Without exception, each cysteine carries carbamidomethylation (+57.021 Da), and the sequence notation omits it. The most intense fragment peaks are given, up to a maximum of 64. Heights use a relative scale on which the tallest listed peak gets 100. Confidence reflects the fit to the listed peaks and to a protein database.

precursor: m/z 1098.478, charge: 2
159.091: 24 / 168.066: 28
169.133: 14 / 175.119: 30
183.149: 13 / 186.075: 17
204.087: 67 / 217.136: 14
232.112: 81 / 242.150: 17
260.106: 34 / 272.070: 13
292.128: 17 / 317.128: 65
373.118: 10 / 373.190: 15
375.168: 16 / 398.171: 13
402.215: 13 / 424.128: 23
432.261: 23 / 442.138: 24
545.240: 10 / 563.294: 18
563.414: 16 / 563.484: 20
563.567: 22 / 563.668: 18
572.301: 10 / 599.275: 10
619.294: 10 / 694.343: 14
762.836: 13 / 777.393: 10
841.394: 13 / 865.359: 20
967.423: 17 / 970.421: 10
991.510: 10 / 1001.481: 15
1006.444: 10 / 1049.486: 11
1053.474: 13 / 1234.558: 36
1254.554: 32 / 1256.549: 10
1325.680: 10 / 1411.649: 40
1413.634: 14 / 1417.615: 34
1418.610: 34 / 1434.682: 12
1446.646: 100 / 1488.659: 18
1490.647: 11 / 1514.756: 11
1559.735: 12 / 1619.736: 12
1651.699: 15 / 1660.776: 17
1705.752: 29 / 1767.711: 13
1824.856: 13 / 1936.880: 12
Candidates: {"CVGLDYAYGTEGSEMMWVK": "secure, 99%"}
PTMs: only the fixed ones | Calculated monoisotopic mass: 2194.9373 Da | Bonds covered: 10 of 18 | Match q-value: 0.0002 | Precursor neutral mass: 2194.941 Da
Marked peaks:
432.261	y3
563.294	y4
694.343	y5
599.275	y10^2
1254.554	y11
1417.615	y12
1488.659	y13
1651.699	y14
260.106	b2
317.128	b3
545.240	b5
232.112	a2
292.128	int AYG
398.171	int YAY
159.091	W immonium
1418.610	y12 M+1

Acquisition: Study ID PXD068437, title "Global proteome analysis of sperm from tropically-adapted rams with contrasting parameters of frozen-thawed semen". Sample from Ovis aries. Recorded for this sample: strain: hair sheep. The peptides come from proteins digested with trypsin. The instrument was Q Exactive Plus.